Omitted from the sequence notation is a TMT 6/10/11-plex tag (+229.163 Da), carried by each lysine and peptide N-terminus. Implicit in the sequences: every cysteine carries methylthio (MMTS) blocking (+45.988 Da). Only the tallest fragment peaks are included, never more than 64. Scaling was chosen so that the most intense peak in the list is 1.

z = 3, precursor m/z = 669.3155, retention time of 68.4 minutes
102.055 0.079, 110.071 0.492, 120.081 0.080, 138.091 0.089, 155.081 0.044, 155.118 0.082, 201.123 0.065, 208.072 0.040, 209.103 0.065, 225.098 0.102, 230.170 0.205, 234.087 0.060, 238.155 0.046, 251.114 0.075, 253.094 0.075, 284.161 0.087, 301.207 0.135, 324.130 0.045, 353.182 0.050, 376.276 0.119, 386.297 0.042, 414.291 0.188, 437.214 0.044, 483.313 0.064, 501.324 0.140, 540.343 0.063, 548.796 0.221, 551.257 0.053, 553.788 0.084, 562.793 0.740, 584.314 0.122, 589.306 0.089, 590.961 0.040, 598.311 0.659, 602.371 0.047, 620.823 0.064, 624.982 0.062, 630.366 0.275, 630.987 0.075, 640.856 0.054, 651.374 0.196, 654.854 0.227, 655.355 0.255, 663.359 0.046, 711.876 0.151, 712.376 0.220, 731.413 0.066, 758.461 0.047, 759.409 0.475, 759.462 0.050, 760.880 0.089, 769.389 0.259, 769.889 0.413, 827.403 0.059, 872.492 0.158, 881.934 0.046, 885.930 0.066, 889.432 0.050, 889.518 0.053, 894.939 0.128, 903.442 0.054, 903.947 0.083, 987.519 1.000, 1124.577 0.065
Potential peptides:
- AISEELDHALNDMTSM | 90%
Mods: only the fixed ones
Formula: C80[13C]4H137N20[15N]O31S2
Precursor error: -4.4 ppm
Intensity explained: 74%
Bond coverage: 12 of 15
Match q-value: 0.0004
From protein: Tropomyosin 1, alpha (Tpm1, Q8BSH3)
Precursor neutral mass: 2004.925 Da
Peak identities: immonium E = 102.055, immonium H = 110.071, int IS = 201.123, int HA = 209.103, int DH-CO = 225.098, cleaved tag = 230.170, int DH = 253.094, b1 = 301.207, int DHA = 324.130, a2 = 386.297, b2 = 414.291, int LDHA = 437.214, b3-H2O = 483.313, b3 = 501.324, b8-H2O++ = 553.788, b8++ = 562.793, b9-H2O++ = 589.306, b9++ = 598.311, a4 = 602.371, b4 = 630.366, b10++ = 654.854, b10++ M+1 = 655.355, b11++ = 711.876, b11++ M+1 = 712.376, a5 = 731.413, b5 = 759.409, b12-NH3++ = 760.880, b12++ = 769.389, b12++ M+1 = 769.889, b6 = 872.492, b7 = 987.519, b8 = 1124.577

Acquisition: Sample source (organism): Mus musculus. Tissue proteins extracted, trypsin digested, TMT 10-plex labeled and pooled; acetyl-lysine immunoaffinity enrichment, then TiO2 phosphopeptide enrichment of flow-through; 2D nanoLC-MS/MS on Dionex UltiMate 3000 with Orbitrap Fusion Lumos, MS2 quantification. Sample conditions: strain: C57BL/6J; material: quadriceps muscle; extract: TiO2 phosphopeptide enrichment (acetyl-lysine flow-through); sex: male; mixed groups: young, aged, aged + Corylin, pooled reference. Peptides were generated by digestion with trypsin. Instrument used: Orbitrap Fusion Lumos.